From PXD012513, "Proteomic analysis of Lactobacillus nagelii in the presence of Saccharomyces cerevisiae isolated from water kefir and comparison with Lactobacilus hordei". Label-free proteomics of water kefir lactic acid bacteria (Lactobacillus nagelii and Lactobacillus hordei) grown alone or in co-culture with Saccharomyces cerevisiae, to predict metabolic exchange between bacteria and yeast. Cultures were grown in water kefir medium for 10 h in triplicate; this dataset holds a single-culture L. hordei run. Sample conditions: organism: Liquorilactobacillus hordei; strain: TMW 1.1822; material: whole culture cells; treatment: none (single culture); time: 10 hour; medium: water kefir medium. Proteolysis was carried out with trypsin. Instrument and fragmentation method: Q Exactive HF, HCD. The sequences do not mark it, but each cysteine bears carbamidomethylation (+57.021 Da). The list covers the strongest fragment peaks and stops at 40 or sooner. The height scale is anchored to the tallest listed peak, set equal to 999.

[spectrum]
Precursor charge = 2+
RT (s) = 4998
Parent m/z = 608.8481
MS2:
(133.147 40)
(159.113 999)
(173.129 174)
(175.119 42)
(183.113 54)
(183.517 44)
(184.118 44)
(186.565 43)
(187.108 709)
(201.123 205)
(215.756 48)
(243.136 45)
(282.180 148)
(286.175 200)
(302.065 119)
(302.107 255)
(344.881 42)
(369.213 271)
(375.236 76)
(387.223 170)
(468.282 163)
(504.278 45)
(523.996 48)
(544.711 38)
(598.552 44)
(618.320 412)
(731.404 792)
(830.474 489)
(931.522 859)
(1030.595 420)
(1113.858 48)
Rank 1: SVVTVLNESLR [confident, 99%]
PTMs: none
Chemical formula: C52H93N15O18
Calculated mass: 1215.6823 Da
Share of listed intensity explained: 86%
Backbone bonds with an ion: 8 of 10
From protein: Arginine--tRNA ligase (argS, A0A3S6QN44)
Taxon: Liquorilactobacillus hordei
Ion assignments: 159.11 -> a2 | 173.13 -> int. VT-CO | 175.12 -> y1 | 183.11 -> int. VT-H2O | 187.11 -> b2 | 201.12 -> int. VT | 286.18 -> b3 | 369.21 -> b4-H2O | 375.24 -> y3 | 387.22 -> b4 | 468.28 -> b5-H2O | 504.28 -> y4 | 618.32 -> y5 | 731.40 -> y6 | 830.47 -> y7 | 931.52 -> y8 | 1030.60 -> y9